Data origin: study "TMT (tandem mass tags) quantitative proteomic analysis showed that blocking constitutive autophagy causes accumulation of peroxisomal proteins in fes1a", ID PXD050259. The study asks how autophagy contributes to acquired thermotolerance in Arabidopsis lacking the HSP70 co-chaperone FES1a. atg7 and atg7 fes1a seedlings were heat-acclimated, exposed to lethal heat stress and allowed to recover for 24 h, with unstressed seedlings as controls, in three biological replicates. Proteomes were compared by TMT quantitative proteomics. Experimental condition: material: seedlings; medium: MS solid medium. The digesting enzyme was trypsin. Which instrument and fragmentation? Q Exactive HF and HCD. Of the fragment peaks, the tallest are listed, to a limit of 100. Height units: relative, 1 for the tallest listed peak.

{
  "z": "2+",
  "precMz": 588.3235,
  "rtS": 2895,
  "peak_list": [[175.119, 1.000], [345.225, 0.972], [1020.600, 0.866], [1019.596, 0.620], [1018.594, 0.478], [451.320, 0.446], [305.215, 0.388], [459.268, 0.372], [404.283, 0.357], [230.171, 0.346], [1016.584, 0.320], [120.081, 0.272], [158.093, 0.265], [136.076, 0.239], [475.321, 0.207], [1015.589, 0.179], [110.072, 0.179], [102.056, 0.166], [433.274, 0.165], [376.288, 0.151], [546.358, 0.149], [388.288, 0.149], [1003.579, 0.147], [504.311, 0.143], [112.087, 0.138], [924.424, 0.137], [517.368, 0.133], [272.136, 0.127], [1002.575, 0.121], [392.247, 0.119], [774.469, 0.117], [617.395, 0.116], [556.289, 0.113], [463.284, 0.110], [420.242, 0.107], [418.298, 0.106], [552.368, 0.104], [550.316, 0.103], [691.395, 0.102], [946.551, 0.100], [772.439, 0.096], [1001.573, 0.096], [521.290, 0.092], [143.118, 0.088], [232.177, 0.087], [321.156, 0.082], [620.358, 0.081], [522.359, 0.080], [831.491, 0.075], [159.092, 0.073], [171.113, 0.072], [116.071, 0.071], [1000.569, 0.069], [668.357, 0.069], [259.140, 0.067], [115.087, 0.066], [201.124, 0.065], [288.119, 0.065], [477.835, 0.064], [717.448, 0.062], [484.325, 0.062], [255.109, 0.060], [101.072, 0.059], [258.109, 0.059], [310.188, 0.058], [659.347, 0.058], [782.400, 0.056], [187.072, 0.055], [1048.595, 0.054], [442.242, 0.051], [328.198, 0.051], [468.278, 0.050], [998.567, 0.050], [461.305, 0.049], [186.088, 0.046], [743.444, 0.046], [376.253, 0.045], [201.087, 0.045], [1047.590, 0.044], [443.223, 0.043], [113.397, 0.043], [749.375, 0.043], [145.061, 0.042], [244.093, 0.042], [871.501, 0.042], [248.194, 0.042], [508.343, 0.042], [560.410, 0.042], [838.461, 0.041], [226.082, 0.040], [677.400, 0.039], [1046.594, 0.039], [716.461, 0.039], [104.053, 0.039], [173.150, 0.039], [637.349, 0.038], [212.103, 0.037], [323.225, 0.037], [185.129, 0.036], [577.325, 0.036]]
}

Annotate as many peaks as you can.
{"y(1)": 175.119, "y(4)": 556.289, "b(1)": 404.283, "b(3)": 620.358, "b(4)": 691.395, "b(5)": 838.461, "y(1)-NH3": 158.093, "y(2)-NH3": 321.156, "a(1)": 376.288, "Imm-E": 102.056, "Imm-R-NH3": 112.087, "Imm-F": 120.081, "Imm-Y": 136.076, "intact tag": 305.215}

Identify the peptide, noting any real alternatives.
[TMTpro]-VSEAFYR [fairly high]

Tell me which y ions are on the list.
y1 and y4.